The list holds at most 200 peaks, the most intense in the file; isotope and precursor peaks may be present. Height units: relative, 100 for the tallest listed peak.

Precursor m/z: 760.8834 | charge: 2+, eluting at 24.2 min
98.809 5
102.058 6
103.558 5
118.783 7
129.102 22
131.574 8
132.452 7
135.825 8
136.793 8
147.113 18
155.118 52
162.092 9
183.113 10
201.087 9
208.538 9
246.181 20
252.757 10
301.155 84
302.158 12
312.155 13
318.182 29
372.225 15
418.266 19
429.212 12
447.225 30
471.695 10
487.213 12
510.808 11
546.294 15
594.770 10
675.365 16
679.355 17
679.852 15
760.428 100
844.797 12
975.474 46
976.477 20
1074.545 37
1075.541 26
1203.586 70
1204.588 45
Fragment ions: 147.113 y1 +K, 246.181 y2 +V, 418.266 y4 +TA, 675.365 y6 +QE, 975.474 y9 +AND, 1074.545 y10 +V, 1203.586 y11 +E, 318.182 b2 +(+26)-YK, 447.225 b3 +E, 546.294 b4 +V, 129.102 y1-H2O, 301.155 b2-NH3, 429.212 b3-H2O, 162.092 a1, 302.158 b2-NH3 isotope, 976.477 y9 isotope, 1075.541 y10 isotope, 1204.588 y11 isotope
Proposed peptide: (+26)-YKEVANDQETAVK (confidence 0.80)
Measured neutral mass: 1519.752 Da

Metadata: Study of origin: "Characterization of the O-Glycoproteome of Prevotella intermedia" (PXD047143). Biological source: Prevotella intermedia ATCC 25611 = DSM 20706. Conditions of this sample: strain: ATCC 25611. The proteins had been digested by trypsin. Tandem mass spectra were obtained on Orbitrap Fusion Lumos.